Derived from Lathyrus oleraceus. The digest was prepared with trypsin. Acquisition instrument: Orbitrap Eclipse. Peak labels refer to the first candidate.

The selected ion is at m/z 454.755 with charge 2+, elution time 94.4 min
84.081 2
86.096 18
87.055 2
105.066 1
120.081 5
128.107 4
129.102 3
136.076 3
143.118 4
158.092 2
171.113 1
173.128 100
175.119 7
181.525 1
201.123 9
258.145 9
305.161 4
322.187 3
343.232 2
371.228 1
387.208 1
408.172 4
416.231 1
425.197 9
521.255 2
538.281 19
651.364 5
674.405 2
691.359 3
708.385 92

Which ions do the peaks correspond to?
y1 +R 175.119 | y2 +F 322.187 | y3 +C 425.197 | y4 +L 538.281 | y5 +L 651.364 | y6 +G 708.385 | b2 +SI 201.123 | b3 +G 258.145 | b4 +L 371.228 | y1-NH3 158.092 | y2-NH3 305.161 | y3-NH3 408.172 | y4-NH3 521.255 | y6-NH3 691.359 | a2 173.128 | a4 343.232 | internal-IG-CO 143.118 | internal-IG 171.113 | internal-GLLC 387.208 | L/I immonium 86.096 | F immonium 120.081

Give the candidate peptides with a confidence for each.
SIGLLCFR (near certain, 99%)